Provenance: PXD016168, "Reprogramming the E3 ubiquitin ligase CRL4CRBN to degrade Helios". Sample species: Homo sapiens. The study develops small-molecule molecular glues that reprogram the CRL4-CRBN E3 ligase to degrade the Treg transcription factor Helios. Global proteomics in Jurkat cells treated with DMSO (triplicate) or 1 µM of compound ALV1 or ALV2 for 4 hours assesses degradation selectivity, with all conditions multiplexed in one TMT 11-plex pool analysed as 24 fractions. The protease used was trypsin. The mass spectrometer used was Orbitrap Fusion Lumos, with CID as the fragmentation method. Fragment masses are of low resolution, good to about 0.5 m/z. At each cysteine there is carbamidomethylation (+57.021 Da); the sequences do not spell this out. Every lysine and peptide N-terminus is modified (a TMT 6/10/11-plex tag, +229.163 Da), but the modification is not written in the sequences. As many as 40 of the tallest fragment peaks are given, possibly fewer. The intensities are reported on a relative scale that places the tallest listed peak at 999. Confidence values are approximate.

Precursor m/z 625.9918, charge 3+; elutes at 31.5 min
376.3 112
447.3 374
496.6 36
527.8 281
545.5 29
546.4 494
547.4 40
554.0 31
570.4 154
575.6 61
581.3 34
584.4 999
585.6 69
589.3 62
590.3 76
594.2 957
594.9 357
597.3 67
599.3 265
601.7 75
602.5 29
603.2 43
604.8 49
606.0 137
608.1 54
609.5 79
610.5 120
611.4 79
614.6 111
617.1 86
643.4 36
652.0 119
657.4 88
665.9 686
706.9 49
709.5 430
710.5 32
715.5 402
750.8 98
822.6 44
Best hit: DHDNDNNLYVAK (confidence 99%)
Formula: C75[13C]8H128N20[15N]2O27; Calculated mass: 1874.9528 Da; Backbone bonds with an ion: 6 of 11; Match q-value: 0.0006; Protein match: Histone-lysine N-methyltransferase KMT5B (KMT5B, Q4FZB7); Residues: 750-761; Species: Homo sapiens; Observed mass: 1874.954 Da; Order not fixed by the main ion series: D1-D3, N4-N7
Annotated peaks:
mz,ion
376.3,y1+
447.3,y2+
527.8,b7++
546.4,y3+
547.4,y3+ 13C
584.4,b8++
597.3,b3+
665.9,b9++
709.5,y4+
710.5,y4+ 13C
715.5,b10++
750.8,b11++
822.6,y5+